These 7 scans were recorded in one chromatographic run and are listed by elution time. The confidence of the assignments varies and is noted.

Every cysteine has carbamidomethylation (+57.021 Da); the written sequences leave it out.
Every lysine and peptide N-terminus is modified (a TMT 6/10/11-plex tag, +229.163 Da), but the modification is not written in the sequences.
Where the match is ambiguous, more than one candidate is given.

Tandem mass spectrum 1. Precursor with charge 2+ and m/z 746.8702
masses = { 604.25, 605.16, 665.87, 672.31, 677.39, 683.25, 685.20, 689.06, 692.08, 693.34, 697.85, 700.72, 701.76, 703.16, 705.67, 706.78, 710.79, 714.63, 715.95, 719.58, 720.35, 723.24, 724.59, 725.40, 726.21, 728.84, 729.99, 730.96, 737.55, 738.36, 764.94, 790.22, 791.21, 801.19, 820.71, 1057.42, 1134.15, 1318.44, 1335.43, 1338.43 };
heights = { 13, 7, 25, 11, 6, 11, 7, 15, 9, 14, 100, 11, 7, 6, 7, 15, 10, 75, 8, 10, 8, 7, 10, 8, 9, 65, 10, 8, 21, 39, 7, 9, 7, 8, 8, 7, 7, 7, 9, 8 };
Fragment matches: 672.31 -> b4 | 738.36 -> p-H2O(2+) | 801.19 -> b5 | 1057.42 -> b7 | 1318.44 -> b9
Leading candidate: EANQQ[Deamidated]QQFNR (prob. 15%); or EANQQQQ[Deamidated]FNR (prob. 10%); or EANQQQ[Deamidated]QFNR (prob. 10%); or EANQQQQFN[Deamidated]R (prob. 5%)
The fragments leave the site open.
Neutral mass: 1491.726 Da

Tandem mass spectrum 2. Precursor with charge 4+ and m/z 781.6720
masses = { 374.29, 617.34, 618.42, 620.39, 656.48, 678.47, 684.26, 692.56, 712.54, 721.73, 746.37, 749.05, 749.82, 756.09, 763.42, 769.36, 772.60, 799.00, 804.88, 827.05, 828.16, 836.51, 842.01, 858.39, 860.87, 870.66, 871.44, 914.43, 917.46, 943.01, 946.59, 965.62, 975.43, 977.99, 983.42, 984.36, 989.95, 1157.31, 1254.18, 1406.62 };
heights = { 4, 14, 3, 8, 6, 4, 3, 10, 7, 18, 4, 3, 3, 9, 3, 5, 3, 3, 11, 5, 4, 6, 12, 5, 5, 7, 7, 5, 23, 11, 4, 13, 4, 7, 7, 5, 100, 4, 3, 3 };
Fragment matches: 374.29 -> b2 | 617.34 -> y4 | 618.42 -> y4 iso1 | 620.39 -> b9(2+) | 692.56 -> b11(2+) | 721.73 -> y13(2+) | 749.05 -> b12(2+) | 756.09 -> b20(3+) | 769.36 -> b7 | 804.88 -> y21(3+) | 842.01 -> b14(2+) | 858.39 -> y7 | 860.87 -> y23(3+) | 914.43 -> y17(2+) | 943.01 -> y18(2+) | 946.59 -> y26(3+) | 1254.18 -> b23(2+)
Leading candidate: GSP[Oxidation]GPAGP[Oxidation]KGSP[Oxidation]GEAGRP[Oxidation]GEAGLP[Oxidation]GAK (prob. 65%)
Neutral mass: 3122.659 Da

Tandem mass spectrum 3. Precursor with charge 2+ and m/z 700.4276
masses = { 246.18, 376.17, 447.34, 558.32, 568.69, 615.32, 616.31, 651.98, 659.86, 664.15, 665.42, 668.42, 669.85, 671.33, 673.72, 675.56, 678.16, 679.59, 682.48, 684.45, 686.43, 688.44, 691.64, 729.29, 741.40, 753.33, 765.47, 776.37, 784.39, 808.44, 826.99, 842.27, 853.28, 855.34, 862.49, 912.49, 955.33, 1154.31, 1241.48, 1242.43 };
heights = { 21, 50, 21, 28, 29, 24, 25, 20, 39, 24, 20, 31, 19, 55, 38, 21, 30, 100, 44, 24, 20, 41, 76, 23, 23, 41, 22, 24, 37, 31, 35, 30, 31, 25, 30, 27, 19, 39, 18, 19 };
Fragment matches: 246.18 -> y2 | 558.32 -> b3 | 616.31 -> y6 | 671.33 -> b4 | 691.64 -> p-H2O(2+) | 729.29 -> y7 | 784.39 -> b5 | 842.27 -> y8 | 855.34 -> b6 | 912.49 -> b7 | 955.33 -> y9
Leading candidate: NTLLIAGLQ[Deamidated]AR (prob. 98%)
PTMs: deamidation on Q9; Molecular formula: C59[13C]4H111N16[15N]O18; Organism: Homo sapiens; Neutral mass: 1398.841 Da

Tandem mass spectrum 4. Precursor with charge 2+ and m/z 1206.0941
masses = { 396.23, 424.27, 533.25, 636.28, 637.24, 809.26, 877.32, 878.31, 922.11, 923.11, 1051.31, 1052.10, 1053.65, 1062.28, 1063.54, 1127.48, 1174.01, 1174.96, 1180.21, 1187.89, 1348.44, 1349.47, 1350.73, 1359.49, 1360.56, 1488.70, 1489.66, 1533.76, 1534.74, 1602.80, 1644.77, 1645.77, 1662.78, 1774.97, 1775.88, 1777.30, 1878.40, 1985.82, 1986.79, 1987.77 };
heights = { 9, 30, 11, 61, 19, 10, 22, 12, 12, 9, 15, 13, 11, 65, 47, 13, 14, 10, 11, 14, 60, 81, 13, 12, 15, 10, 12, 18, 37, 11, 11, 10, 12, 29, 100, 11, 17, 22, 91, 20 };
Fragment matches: 396.23 -> a2 | 424.27 -> b2 | 533.25 -> y5 | 636.28 -> b4 | 637.24 -> b4 iso1 | 809.26 -> y7 | 877.32 -> b6 | 878.31 -> b6 iso1 | 1051.31 -> y9 | 1063.54 -> b8 | 1180.21 -> y10 | 1348.44 -> y12 | 1360.56 -> b11 | 1489.66 -> b12 | 1534.74 -> y14 | 1602.80 -> b13 | 1644.77 -> y15-H2O | 1645.77 -> y15-H2O iso1 | 1662.78 -> y15 | 1775.88 -> y16
Leading candidate: GHPDLQGQ[Deamidated]PAEEIFESVGDR (prob. 50%); or GHPDLQ[Deamidated]GQPAEEIFESVGDR (prob. 30%); or GHPDLQGQPAEEIFESVGDR at M+1 (prob. 5%)
Deamidation and a 13C precursor both add about 1 Da.
Organism: Homo sapiens; Neutral mass: 2410.174 Da

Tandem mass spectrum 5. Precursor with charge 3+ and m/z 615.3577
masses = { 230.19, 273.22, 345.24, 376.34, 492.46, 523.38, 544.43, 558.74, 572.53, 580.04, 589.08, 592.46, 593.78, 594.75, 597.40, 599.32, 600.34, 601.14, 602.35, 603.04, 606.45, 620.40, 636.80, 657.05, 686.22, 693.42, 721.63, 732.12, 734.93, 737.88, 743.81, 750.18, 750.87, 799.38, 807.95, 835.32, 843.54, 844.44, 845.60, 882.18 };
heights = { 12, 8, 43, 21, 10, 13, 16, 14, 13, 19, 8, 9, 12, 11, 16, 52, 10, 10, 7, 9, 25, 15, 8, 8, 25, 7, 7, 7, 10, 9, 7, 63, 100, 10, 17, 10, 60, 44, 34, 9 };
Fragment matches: 345.24 -> b1 | 376.34 -> y1 | 523.38 -> y2 | 544.43 -> a3 | 580.04 -> y7(2+) | 620.40 -> y3 | 636.80 -> y8(2+) | 693.42 -> y9(2+) | 734.93 -> b10(2+) | 750.87 -> y10(2+)
Leading candidate: N[Deamidated]NLNPVWRPFK (prob. 70%); or NN[Deamidated]LNPVWRPFK (prob. 30%)
The fragments leave the site open.
Organism: Homo sapiens; Neutral mass: 1843.051 Da

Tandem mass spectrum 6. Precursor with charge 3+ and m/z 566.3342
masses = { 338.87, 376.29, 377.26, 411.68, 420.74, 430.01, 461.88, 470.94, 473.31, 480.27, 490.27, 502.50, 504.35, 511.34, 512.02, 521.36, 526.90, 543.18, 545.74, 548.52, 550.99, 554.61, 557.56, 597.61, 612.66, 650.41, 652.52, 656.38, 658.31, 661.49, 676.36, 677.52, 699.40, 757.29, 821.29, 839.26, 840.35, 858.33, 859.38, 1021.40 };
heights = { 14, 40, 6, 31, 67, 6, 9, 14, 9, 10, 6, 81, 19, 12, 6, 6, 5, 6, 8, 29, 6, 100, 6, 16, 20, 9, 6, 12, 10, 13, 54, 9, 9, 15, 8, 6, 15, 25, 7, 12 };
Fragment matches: 338.87 -> y4(2+) | 376.29 -> y1 | 377.26 -> y1 iso1 | 461.88 -> y6-H2O(2+) | 470.94 -> y6(2+) | 502.50 -> b7-H2O(2+) | 504.35 -> y2 | 511.34 -> b7(2+) | 521.36 -> y7(2+) | 597.61 -> b9(2+) | 652.52 -> b10-H2O(2+) | 656.38 -> b4 | 658.31 -> y4-H2O | 661.49 -> b10(2+) | 676.36 -> y4 | 677.52 -> y4 iso1 | 757.29 -> b5 | 839.26 -> y5 | 858.33 -> b6 | 859.38 -> b6 iso1 | 1021.40 -> b7
Leading candidate: ISILTTYN[Deamidated]GQK (prob. 95%)
PTMs: deamidation on N8; Molecular formula: C71[13C]8H131N15[15N]2O23; Organism: Homo sapiens; Neutral mass: 1695.981 Da

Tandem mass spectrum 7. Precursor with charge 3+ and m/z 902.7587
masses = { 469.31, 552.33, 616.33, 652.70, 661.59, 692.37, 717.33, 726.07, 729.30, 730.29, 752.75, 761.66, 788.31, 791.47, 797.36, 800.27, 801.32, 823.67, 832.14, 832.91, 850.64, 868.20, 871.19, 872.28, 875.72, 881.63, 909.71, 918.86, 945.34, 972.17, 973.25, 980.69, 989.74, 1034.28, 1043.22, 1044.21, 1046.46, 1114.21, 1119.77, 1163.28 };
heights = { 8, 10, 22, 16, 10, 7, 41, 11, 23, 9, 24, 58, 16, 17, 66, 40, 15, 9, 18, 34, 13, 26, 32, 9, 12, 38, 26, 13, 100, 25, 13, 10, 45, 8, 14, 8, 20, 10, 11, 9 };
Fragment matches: 469.31 -> y3 | 616.33 -> y4 | 692.37 -> b4 | 726.07 -> b11(2+) | 729.30 -> y5 | 730.29 -> y5 iso1 | 761.66 -> b12(2+) | 791.47 -> b5 | 797.36 -> b13(2+) | 800.27 -> y6 | 801.32 -> y6 iso1 | 868.20 -> b15(2+) | 871.19 -> y7 | 872.28 -> y7 iso1 | 918.86 -> b16(2+) | 972.17 -> y8 | 973.25 -> y8 iso1 | 980.69 -> b18-H2O(2+) | 989.74 -> b18(2+) | 1034.28 -> b7 | 1043.22 -> y9 | 1044.21 -> y9 iso1 | 1046.46 -> b19(2+) | 1119.77 -> b20(2+)
Leading candidate: SFVEVNEEGTEAAAATAAIM[Oxidation]MM[Dioxidation]R (prob. 40%); or SFVEVNEEGTEAAAATAAIM[Oxidation]M[Dioxidation]MR (prob. 35%); or SFVEVNEEGTEAAAATAAIMM[Oxidation]M[Dioxidation]R (prob. 15%)
The fragments leave the site open.
Organism: Homo sapiens; Neutral mass: 2705.254 Da

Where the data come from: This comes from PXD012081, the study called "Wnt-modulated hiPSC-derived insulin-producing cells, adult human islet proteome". organism=Homo sapiens. Protein digestion was performed with trypsin. MS/MS on Orbitrap Fusion, fragmentation by CID. The fragment scans are low resolution (about ±0.5 m/z).